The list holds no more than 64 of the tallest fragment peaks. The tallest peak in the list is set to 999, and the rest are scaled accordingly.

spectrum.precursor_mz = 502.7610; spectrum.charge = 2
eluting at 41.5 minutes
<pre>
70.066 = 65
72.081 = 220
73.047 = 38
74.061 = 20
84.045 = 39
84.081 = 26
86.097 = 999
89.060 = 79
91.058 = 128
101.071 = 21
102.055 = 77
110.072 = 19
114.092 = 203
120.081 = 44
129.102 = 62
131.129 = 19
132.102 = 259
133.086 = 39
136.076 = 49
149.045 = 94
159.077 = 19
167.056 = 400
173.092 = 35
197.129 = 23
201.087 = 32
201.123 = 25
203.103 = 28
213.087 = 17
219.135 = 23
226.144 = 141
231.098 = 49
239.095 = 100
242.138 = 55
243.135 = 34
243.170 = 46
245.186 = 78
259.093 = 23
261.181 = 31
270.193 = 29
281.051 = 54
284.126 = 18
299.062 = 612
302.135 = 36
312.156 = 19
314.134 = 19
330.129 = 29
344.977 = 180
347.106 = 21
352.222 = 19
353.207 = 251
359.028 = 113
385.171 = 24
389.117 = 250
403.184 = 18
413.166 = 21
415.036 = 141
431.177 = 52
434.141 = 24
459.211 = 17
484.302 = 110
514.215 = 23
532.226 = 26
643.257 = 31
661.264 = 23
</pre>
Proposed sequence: TETAEEVLL (prob. 0.99)
Elemental formula: C43H73N9O18
Theoretical neutral mass: 1003.5074 Da
Mass error: +0.1 ppm
Explained intensity: 39%
Bonds covered: 6 of 8
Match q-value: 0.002
Protein's organism: Homo sapiens
Measured neutral mass: 1003.507 Da
Annotated peaks:
Imm-L/I	86.097
y1	132.102
Imm-V	72.081
y1-H2O	114.092
y2	245.186
Imm-E	102.055
internal-ETAE	431.177
b2	231.098
Imm-E-H2O	84.045
internal-ETA	302.135
b6-H2O	643.257
internal-AEE	330.129
a2	203.103
b5	532.226
b4-H2O	385.171
b5-H2O	514.215
b6	661.264
a1	74.061
b3-H2O	314.134
b4	403.184
internal-ETA-H2O	284.126
b2-H2O	213.087

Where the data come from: The analysed material came from Homo sapiens. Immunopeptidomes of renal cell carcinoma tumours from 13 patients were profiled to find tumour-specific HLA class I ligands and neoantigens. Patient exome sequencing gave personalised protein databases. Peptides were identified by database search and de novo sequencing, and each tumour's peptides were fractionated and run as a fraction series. The sample: material: kidney tumour tissue; clinical group: renal cell carcinoma; extract: HLA class I immunopeptides (W6/32 immunoprecipitation); fraction: 4. The peptides were analyzed without enzymatic digestion. Spectrometer: Q Exactive HF.